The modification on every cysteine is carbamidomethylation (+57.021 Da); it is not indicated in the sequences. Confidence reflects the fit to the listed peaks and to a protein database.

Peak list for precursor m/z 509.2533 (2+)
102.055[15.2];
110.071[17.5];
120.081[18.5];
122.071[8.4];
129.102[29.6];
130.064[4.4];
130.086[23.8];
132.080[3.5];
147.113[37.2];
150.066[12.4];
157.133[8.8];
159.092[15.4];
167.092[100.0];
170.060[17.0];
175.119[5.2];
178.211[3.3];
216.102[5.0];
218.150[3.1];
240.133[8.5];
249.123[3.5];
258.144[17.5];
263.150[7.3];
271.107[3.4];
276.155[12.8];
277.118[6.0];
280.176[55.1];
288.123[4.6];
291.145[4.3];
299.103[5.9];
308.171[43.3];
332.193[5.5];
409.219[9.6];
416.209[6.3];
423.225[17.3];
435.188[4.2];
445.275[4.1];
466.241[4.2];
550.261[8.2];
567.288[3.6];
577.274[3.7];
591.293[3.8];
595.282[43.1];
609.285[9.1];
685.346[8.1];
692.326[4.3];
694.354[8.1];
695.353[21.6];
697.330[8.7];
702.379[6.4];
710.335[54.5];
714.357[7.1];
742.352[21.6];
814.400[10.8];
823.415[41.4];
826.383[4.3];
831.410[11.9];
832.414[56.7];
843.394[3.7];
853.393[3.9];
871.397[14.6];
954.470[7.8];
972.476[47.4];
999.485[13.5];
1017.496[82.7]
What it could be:
* WEQELNAK	0.90
Explained intensity: 27% | Bond coverage: 6 of 7 | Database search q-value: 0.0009 | Observed mass: 1016.492 Da | Residues whose order the peaks leave open: Q3-E4
Fragment assignments: precursor at 1017.496; y1 at 147.113; y1-H2O at 129.102; y1-NH3 at 130.086; W immonium at 159.092; E immonium at 102.055; b7 at 871.397; y7 at 831.410; y7-NH3 at 814.400; y6-NH3 at 685.346; y6 at 702.379; y7 2+ at 416.209; y3 at 332.193; y4 at 445.275; b7-H2O at 853.393; a7 at 843.394; y2 at 218.150

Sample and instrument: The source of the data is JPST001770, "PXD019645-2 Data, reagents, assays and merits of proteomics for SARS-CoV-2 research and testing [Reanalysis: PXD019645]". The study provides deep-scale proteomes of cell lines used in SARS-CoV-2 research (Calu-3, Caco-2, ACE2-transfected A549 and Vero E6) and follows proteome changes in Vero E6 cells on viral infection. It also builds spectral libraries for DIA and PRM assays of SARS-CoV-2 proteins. Enzymatic digestion was performed using trypsin. What were the spectra measured on? Orbitrap Fusion Lumos.